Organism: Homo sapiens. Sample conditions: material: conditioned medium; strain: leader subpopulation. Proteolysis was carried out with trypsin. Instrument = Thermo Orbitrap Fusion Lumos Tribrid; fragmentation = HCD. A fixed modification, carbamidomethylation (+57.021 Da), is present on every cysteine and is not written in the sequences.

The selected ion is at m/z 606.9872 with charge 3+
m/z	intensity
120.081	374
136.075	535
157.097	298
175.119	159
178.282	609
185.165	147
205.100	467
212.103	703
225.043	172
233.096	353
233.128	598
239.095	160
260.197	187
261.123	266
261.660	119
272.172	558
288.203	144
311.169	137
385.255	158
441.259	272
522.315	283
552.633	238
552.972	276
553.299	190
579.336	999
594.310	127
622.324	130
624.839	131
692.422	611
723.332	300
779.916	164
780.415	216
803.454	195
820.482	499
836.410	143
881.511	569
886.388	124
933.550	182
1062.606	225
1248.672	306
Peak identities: 175.119 = y1 +R | 272.172 = y2 +P | 385.255 = y3 +I | 522.315 = y4 +H | 261.660 = y4++ | 579.336 = y5 +G | 692.422 = y6 +I | 820.482 = y7 +Q | 1062.606 = y9 +EI | 1248.672 = y11 +GE | 624.839 = y11++ | 779.916 = y14++ +PNV | 552.633 = y15+++ +P | 261.123 = b2 +YP | 886.388 = b8 | 803.454 = y7-NH3 | 233.128 = a2 | 157.097 = int VG | 212.103 = int PN | 311.169 = int PNV | 136.075 = Imm-Y | 552.972 = y15+++ isotope | 780.415 = y14++ isotope
Interpretation: YPPNVGEEIQIGHIPR, 99%
Modifications: none; Calculated monoisotopic mass: 1817.9424 Da; Mass error: -1.5 ppm; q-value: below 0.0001; Source protein: Fibronectin (FN1, P02751); Position in protein: 2167-2182; Protein's organism: Homo sapiens; Measured neutral mass: 1817.940 Da; Specificity: one end was not made by the enzyme